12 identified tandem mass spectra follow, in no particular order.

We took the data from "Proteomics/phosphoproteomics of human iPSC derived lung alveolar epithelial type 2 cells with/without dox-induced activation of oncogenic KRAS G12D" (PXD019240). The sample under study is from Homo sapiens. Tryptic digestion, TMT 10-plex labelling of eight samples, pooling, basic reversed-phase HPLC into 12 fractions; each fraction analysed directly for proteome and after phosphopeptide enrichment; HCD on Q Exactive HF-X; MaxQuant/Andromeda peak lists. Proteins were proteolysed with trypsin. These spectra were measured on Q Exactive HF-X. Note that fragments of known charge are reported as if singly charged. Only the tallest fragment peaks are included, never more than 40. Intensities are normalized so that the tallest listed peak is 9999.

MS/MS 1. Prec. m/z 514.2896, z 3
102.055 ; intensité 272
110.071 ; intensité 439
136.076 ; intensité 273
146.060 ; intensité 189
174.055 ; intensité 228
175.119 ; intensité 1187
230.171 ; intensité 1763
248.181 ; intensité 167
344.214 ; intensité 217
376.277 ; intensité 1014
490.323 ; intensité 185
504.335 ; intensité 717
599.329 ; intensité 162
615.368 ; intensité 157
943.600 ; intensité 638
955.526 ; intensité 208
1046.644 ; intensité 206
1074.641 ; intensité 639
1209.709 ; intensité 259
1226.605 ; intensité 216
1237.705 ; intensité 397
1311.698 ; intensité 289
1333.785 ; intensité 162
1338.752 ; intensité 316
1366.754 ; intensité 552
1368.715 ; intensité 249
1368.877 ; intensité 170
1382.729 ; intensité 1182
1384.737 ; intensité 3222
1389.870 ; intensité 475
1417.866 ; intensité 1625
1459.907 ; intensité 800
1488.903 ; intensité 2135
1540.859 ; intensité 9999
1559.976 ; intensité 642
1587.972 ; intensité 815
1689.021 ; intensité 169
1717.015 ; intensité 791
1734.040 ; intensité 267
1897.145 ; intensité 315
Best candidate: [+229.1629]-NIEK[+229.1629]MYER
Certainty: high, 90%
Alternative assignments: none found
PTMs: a TMT 6/10/11-plex tag on the N-terminus and a TMT 6/10/11-plex tag on K4; Theoretical neutral mass: 1539.8485 Da; Precursor error: -1.0 ppm; Organism: Homo sapiens; Stretches of unproven order: I2-E3
Ions assigned: 102.055 = Imm-E | 136.076 = Imm-Y | 175.119 = y1 | 230.171 = tag ion | 344.214 = b1 | 599.329 = y7²⁺ | 943.600 = b4 | 955.526 = y5 | 1046.644 = a5 | 1074.641 = b5 | 1209.709 = a6 | 1237.705 = b6 | 1338.752 = a7 | 1366.754 = b7 | 1540.859 = p

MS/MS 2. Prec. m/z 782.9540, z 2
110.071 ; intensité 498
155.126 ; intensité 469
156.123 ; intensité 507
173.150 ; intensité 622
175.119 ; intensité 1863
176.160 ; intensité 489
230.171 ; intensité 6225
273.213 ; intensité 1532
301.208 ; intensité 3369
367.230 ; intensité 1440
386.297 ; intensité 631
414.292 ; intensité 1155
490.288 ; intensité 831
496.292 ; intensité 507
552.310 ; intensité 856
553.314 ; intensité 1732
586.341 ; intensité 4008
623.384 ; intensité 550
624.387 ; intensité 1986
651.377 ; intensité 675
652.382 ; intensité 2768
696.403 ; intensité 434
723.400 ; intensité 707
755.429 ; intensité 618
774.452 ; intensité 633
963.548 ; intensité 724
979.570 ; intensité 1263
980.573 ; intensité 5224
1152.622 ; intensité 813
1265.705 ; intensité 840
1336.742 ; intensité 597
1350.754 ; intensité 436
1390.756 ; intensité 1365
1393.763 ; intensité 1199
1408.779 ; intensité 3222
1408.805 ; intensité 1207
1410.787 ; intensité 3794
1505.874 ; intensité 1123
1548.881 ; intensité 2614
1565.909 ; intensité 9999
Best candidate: [+229.1629]-AIGDHFYK[+229.1629]R
Certainty: very high, 99%
Alternative assignments: none found
PTMs: a TMT 6/10/11-plex tag on the N-terminus and a TMT 6/10/11-plex tag on K8; Theoretical neutral mass: 1563.8927 Da; Precursor error: +0.5 ppm; Organism: Homo sapiens; Stretches of unproven order: G3-D4, F6-K8
Ions assigned: 110.071 = Imm-H | 175.119 = y1 | 230.171 = tag ion | 273.213 = a1 | 301.208 = b1 | 386.297 = a2 | 414.292 = b2 | 490.288 = y5²⁺ | 586.341 = b4 | 723.400 = b5 | 979.570 = y5

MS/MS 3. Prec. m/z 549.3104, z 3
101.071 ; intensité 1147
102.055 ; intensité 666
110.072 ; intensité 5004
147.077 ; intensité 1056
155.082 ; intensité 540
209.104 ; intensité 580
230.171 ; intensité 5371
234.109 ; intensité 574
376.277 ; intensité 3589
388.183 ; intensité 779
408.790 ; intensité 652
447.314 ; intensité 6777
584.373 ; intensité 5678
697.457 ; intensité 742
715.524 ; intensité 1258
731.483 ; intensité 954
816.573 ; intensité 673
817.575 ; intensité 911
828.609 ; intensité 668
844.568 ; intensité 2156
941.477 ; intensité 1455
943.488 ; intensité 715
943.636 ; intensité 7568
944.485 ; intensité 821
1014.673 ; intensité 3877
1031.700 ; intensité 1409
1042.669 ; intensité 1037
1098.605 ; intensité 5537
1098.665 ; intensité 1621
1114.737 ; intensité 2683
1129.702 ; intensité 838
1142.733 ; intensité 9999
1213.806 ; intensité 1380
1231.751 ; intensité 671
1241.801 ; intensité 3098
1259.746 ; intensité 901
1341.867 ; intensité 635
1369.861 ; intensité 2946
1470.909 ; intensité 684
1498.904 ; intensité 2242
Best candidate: [+229.1629]-K[+229.1629]SGIPTSEPGSQ
Certainty: high, 90%
Alternative assignments: none found
PTMs: a TMT 6/10/11-plex tag on the N-terminus and a TMT 6/10/11-plex tag on K1; Theoretical neutral mass: 1644.9088 Da; Precursor error: +0.3 ppm; Organism: Homo sapiens; Stretches of unproven order: K1-G3, P5-T6, P9-G10
Ions assigned: 101.071 = Imm-Q | 102.055 = Imm-E | 147.077 = y1 | 230.171 = tag ion | 234.109 = y2 | 388.183 = y4 | 731.483 = b3 | 816.573 = a4 | 844.568 = b4 | 1014.673 = a6 | 1042.669 = b6 | 1129.702 = b7

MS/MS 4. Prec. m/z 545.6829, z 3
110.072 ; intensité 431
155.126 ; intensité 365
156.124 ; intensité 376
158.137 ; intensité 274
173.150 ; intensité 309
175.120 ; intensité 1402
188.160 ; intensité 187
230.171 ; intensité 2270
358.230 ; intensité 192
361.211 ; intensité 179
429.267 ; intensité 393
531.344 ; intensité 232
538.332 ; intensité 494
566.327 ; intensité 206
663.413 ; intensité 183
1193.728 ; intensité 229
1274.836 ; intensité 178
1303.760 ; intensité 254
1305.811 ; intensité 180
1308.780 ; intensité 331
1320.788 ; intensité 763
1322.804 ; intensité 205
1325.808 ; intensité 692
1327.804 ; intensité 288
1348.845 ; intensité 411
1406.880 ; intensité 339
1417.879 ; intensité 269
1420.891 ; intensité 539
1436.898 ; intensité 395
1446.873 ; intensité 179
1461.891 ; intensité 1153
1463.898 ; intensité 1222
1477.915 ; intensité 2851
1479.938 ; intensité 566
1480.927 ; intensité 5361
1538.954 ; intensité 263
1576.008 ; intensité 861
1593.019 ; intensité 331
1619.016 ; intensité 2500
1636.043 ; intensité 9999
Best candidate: [+229.1629]-MK[+229.1629]TGNK[+229.1629]IR
Certainty: high, 90%
Alternative assignments: none found
PTMs: a TMT 6/10/11-plex tag on the N-terminus, a TMT 6/10/11-plex tag on K2 and a TMT 6/10/11-plex tag on K6; Theoretical neutral mass: 1634.0270 Da; Precursor error: -0.1 ppm; Stretches of unproven order: K2-I7
Ions assigned: 175.120 = y1 | 230.171 = tag ion | 361.211 = b1 | 1274.836 = y7

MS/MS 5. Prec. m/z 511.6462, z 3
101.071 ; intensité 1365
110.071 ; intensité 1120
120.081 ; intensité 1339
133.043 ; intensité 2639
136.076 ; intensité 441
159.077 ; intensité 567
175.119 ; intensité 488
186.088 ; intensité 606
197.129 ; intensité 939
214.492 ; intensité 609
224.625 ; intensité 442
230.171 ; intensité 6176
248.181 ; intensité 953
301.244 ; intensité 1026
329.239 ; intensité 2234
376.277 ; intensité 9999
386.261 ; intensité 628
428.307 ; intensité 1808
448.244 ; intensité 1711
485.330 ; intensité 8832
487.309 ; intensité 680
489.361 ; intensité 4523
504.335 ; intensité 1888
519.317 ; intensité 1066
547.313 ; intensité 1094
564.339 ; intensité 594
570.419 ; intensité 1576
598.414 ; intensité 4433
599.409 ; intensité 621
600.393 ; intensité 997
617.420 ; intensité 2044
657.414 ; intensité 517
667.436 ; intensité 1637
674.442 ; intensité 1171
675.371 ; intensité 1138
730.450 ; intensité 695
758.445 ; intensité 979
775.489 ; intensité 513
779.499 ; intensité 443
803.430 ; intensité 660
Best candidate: [+229.1629]-AM[+15.9949]VQQLLQK[+229.1629]
Certainty: very high, 99%
Alternative assignments: none found
PTMs: a TMT 6/10/11-plex tag on the N-terminus, oxidation on M2 and a TMT 6/10/11-plex tag on K9; Theoretical neutral mass: 1531.9162 Da; Precursor error: +0.4 ppm; Organism: Homo sapiens; Stretches of unproven order: A1-M2
Ions assigned: 101.071 = Imm-Q | 230.171 = tag ion | 376.277 = y1 | 448.244 = b2 | 487.309 = y2-NH3 | 504.335 = y2 | 519.317 = a3 | 547.313 = b3 | 599.409 = y3-H2O | 600.393 = y3-NH3 | 617.420 = y3 | 675.371 = b4 | 803.430 = b5

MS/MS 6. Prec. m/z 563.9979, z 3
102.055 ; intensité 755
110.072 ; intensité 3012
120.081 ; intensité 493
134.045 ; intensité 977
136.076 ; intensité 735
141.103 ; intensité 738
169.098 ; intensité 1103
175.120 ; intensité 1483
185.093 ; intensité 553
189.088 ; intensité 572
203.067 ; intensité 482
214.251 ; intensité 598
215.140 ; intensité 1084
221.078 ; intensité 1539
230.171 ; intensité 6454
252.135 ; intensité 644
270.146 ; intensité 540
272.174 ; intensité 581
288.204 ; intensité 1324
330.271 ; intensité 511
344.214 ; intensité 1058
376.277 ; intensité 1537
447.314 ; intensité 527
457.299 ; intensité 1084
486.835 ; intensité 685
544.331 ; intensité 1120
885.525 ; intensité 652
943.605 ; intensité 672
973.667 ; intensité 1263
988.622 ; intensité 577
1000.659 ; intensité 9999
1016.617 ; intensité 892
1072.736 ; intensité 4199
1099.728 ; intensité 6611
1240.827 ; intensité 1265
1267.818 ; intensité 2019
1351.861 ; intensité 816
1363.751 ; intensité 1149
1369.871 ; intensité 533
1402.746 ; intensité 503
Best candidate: [+229.1629]-NLSVK[+229.1629]VPATTSD
Certainty: very high, 99%
Alternative assignments: none found
PTMs: a TMT 6/10/11-plex tag on the N-terminus and a TMT 6/10/11-plex tag on K5; Theoretical neutral mass: 1688.9714 Da; Precursor error: +0.3 ppm; Organism: Homo sapiens; Stretches of unproven order: V4-K5, P7-A8
Ions assigned: 134.045 = y1 | 141.103 = int PA-CO | 169.098 = int PA | 189.088 = int TS | 203.067 = y2-H2O | 221.078 = y2 | 230.171 = tag ion | 252.135 = int PAT-H2O | 270.146 = int PAT | 344.214 = b1 | 457.299 = b2 | 544.331 = b3 | 1000.659 = b5 | 1099.728 = b6 | 1267.818 = b8

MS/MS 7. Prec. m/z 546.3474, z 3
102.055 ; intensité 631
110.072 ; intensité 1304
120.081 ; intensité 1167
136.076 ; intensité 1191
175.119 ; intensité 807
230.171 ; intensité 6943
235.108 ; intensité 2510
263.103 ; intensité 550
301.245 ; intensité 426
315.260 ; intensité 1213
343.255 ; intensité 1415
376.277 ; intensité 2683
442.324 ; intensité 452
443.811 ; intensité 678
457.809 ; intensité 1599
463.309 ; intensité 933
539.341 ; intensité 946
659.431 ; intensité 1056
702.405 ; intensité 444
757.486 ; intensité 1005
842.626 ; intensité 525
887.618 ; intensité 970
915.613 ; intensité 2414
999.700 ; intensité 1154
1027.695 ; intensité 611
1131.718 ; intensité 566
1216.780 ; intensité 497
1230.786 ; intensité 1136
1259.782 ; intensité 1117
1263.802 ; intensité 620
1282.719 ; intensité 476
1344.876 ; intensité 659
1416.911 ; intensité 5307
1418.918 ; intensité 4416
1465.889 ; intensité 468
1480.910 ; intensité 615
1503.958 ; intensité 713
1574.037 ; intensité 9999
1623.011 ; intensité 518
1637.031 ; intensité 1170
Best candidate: [+229.1629]-IVK[+229.1629]DLM[+15.9949]SK[+229.1629]
Certainty: high, 90%
Alternative assignments: none found
PTMs: a TMT 6/10/11-plex tag on the N-terminus, a TMT 6/10/11-plex tag on K3, oxidation on M6 and a TMT 6/10/11-plex tag on K8; Theoretical neutral mass: 1636.0202 Da; Precursor error: +0.1 ppm; Organism: Homo sapiens; Stretches of unproven order: K3-D4
Ions assigned: 230.171 = tag ion | 315.260 = a1 | 343.255 = b1 | 376.277 = y1 | 442.324 = b2 | 457.809 = b4²⁺ | 463.309 = y2 | 659.431 = y4-CH4SO | 999.700 = a5 | 1027.695 = b5 | 1131.718 = y6-CH4SO | 1230.786 = y7-CH4SO | 1637.031 = p

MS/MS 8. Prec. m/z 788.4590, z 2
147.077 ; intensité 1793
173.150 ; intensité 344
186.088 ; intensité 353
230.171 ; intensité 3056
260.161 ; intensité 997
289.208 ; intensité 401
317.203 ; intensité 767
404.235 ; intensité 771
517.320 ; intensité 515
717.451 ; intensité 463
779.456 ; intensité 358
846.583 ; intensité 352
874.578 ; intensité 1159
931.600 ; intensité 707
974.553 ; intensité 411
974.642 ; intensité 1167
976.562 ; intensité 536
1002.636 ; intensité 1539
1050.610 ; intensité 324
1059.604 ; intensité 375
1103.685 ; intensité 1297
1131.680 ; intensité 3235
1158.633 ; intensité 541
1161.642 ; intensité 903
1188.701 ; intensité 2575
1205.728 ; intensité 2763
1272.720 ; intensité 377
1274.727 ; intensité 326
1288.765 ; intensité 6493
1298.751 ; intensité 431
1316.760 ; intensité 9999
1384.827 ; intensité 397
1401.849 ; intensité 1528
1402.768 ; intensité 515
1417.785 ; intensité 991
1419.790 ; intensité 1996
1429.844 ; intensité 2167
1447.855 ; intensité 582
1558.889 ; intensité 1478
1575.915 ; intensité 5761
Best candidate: [+229.1629]-SSLK[+229.1629]GAEGQLQ
Certainty: very high, 99%
Alternative assignments: none found
PTMs: a TMT 6/10/11-plex tag on the N-terminus and a TMT 6/10/11-plex tag on K4; Theoretical neutral mass: 1574.9034 Da; Precursor error: +0.1 ppm; Organism: Homo sapiens; Stretches of unproven order: none
Ions assigned: 147.077 = y1 | 186.088 = int GQ | 230.171 = tag ion | 260.161 = y2 | 289.208 = a1 | 317.203 = b1 | 404.235 = b2 | 517.320 = b3 | 779.456 = p-H2O²⁺ | 846.583 = a4 | 874.578 = b4 | 931.600 = b5 | 974.642 = a6 | 1002.636 = b6 | 1059.604 = y8 | 1103.685 = a7 | 1131.680 = b7 | 1188.701 = b8 | 1288.765 = a9 | 1298.751 = b9-H2O | 1316.760 = b9 | 1401.849 = a10 | 1429.844 = b10 | 1575.915 = p

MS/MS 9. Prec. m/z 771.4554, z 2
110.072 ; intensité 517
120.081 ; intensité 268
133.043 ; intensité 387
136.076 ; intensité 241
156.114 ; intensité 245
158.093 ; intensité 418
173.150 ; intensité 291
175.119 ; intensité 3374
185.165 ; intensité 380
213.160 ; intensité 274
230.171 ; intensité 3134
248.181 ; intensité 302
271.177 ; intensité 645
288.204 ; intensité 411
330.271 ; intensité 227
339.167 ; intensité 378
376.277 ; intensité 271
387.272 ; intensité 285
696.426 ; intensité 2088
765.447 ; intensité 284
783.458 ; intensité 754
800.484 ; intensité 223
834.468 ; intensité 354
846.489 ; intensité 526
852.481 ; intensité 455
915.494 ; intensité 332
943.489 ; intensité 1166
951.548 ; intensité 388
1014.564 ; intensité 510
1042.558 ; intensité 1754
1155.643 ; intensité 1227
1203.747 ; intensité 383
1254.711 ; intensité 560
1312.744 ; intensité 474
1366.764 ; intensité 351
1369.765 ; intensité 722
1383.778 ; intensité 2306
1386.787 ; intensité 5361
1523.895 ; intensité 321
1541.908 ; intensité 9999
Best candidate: [+229.1629]-ASGLQPC[+57.0215]VIVIR
Certainty: very high, 99%
Alternative assignments: none found
PTMs: a TMT 6/10/11-plex tag on the N-terminus and carbamidomethylation on C7; Theoretical neutral mass: 1540.8962 Da; Precursor error: +0.0 ppm; Organism: Homo sapiens; Stretches of unproven order: A1-P6
Ions assigned: 133.043 = Imm-C(cam) | 158.093 = y1-NH3 | 175.119 = y1 | 230.171 = tag ion | 271.177 = y2-NH3 | 288.204 = y2 | 387.272 = y3 | 765.447 = b6-H2O | 783.458 = b6 | 915.494 = a7 | 943.489 = b7 | 1014.564 = a8 | 1042.558 = b8 | 1155.643 = b9 | 1254.711 = b10 | 1541.908 = p

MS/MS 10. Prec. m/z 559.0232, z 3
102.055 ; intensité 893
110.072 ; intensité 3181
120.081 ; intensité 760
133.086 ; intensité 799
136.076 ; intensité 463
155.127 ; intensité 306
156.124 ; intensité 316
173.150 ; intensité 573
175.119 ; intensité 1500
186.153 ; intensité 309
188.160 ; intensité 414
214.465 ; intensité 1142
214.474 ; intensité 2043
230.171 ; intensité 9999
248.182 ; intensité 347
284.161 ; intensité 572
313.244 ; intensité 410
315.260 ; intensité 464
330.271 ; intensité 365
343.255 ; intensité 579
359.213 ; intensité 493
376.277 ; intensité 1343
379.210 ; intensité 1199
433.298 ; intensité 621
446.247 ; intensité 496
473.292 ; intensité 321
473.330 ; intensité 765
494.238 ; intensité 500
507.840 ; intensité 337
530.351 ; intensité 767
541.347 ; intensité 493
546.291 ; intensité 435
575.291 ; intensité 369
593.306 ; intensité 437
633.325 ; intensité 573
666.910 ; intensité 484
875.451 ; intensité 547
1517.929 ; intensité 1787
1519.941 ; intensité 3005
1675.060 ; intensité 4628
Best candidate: [+229.1629]-IGSGK[+229.1629]LMGPK[+229.1629]
Certainty: high, 90%
Alternative assignments: none found
PTMs: a TMT 6/10/11-plex tag on the N-terminus, a TMT 6/10/11-plex tag on K5 and a TMT 6/10/11-plex tag on K10; Theoretical neutral mass: 1674.0471 Da; Precursor error: +0.4 ppm; Organism: Homo sapiens; Stretches of unproven order: G2-L6
Ions assigned: 230.171 = tag ion | 315.260 = a1 | 343.255 = b1 | 376.277 = y1 | 473.330 = y2 | 507.840 = b6²⁺ | 530.351 = y3 | 666.910 = y9²⁺ | 1675.060 = p

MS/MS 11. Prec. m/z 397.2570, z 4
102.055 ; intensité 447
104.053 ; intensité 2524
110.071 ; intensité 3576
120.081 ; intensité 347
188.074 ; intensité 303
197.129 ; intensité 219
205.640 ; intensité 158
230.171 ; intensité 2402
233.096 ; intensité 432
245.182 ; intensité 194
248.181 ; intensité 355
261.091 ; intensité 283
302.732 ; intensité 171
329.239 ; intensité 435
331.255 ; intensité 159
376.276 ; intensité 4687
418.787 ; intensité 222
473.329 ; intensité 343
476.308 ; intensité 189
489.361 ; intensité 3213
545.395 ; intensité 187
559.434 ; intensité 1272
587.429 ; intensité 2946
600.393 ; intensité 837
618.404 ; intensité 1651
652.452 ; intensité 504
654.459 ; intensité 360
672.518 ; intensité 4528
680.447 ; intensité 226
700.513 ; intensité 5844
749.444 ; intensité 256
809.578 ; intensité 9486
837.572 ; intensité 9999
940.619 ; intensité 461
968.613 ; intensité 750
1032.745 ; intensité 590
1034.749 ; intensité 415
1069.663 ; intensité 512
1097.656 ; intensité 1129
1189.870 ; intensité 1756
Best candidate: [+229.1629]-K[+229.1629]LHMELK[+229.1629]
Certainty: very high, 99%
Alternative assignments: none found
PTMs: a TMT 6/10/11-plex tag on the N-terminus, a TMT 6/10/11-plex tag on K1 and a TMT 6/10/11-plex tag on K7; Theoretical neutral mass: 1584.9994 Da; Precursor error: -0.3 ppm; Organism: Homo sapiens; Stretches of unproven order: none
Ions assigned: 102.055 = Imm-E | 104.053 = Imm-M | 110.071 = Imm-H | 230.171 = tag ion | 233.096 = int ME-CO | 245.182 = y2²⁺ | 261.091 = int ME | 376.276 = y1 | 489.361 = y2 | 559.434 = a1 | 587.429 = b1 | 600.393 = y3-H2O | 618.404 = y3 | 672.518 = a2 | 700.513 = b2 | 749.444 = y4 | 809.578 = a3 | 837.572 = b3 | 940.619 = a4 | 968.613 = b4 | 1069.663 = a5 | 1097.656 = b5

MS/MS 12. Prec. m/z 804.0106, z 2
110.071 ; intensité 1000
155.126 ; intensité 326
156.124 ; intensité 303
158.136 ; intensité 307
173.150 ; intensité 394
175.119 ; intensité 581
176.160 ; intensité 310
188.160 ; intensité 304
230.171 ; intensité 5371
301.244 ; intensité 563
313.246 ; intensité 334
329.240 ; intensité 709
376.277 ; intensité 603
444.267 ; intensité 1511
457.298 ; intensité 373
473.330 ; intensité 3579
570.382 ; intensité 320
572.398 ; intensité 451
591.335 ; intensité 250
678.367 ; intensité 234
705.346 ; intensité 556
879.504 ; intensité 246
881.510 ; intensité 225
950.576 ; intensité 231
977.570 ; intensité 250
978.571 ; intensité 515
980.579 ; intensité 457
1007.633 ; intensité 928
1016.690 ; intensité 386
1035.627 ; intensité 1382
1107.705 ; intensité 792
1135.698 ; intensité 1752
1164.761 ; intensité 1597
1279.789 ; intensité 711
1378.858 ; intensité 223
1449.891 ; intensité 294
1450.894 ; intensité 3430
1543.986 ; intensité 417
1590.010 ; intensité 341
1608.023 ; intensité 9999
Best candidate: [+229.1629]-VDFSK[+229.1629]VPK[+229.1629]
Certainty: very high, 99%
Alternative assignments: none found
PTMs: a TMT 6/10/11-plex tag on the N-terminus, a TMT 6/10/11-plex tag on K5 and a TMT 6/10/11-plex tag on K8; Theoretical neutral mass: 1606.0063 Da; Precursor error: +0.2 ppm; Organism: Homo sapiens; Stretches of unproven order: none
Ions assigned: 230.171 = tag ion | 301.244 = a1 | 329.240 = b1 | 376.277 = y1 | 444.267 = b2 | 473.330 = y2 | 572.398 = y3 | 591.335 = b3 | 678.367 = b4 | 1007.633 = a5 | 1016.690 = y5 | 1035.627 = b5